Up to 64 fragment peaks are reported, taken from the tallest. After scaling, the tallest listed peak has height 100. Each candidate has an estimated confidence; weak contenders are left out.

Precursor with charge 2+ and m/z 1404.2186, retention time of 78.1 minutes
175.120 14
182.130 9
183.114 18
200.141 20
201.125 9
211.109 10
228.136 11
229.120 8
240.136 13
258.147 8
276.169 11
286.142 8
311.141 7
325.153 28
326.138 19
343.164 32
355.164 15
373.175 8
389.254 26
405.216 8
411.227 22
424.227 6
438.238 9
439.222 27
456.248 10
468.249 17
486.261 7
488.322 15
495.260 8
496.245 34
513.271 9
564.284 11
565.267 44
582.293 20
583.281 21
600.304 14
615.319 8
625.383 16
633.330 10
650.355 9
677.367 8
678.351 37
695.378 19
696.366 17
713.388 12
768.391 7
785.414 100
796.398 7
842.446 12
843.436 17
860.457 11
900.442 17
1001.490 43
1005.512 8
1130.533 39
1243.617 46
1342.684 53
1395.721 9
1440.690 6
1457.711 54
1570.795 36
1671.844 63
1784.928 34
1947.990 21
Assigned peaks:
y(1) +R: 175.120
y(2) +T: 276.169
y(3) +L: 389.254
y(4) +V: 488.322
y(5) +H: 625.383
y(6) +C[Carbamidomethyl]: 785.414
y(7) +D: 900.442
y(8) +T: 1001.490
y(9) +E: 1130.533
y(10) +L: 1243.617
y(11) +V: 1342.684
y(12) +D: 1457.711
y(13) +L: 1570.795
y(14) +T: 1671.844
y(15) +L: 1784.928
y(16) +Y: 1947.990
b(2) +QV: 228.136
b(3) +D: 343.164
b(4) +L: 456.248
b(5) +G: 513.271
b(6) +S: 600.304
b(7) +L: 713.388
b(8) +F: 860.457
y(6)-NH3: 768.391
y(12)-NH3: 1440.690
b(2)-NH3: 211.109
b(3)-H2O: 325.153
b(3)-NH3: 326.138
b(4)-H2O: 438.238
b(4)-NH3: 439.222
b(5)-H2O: 495.260
b(5)-NH3: 496.245
b(6)-H2O: 582.293
b(6)-NH3: 583.281
b(7)-H2O: 695.378
b(7)-NH3: 696.366
b(8)-H2O: 842.446
b(8)-NH3: 843.436
b(9)-H2O: 1005.512
a(2): 200.141
precursor-NH3^2+: 1395.721
int SL-H2O: 183.114
int SL: 201.125
int DL: 229.120
int LGS-H2O: 240.136
int LGS: 258.147
int DLG: 286.142
int FY: 311.141
int DLGS: 373.175
int GSLF: 405.216
int LFY: 424.227
Candidate: QVDLGSLFYLTLDVLETDC[Carbamidomethyl]HVLTR 0.99
Modified residues: carbamidomethylation on C19 | Molecular formula: C125H199N31O40S | Error: +0.5 ppm | Intensity explained: 84% | Cleavages seen: 22 of 23 | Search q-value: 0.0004 | Order not fixed by the main ion series: Q1-V2

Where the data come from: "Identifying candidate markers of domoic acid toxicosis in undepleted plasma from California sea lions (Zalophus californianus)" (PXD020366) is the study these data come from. The sample is from Zalophus californianus. Digest: trypsin. Instrument for these spectra: Orbitrap Fusion Lumos.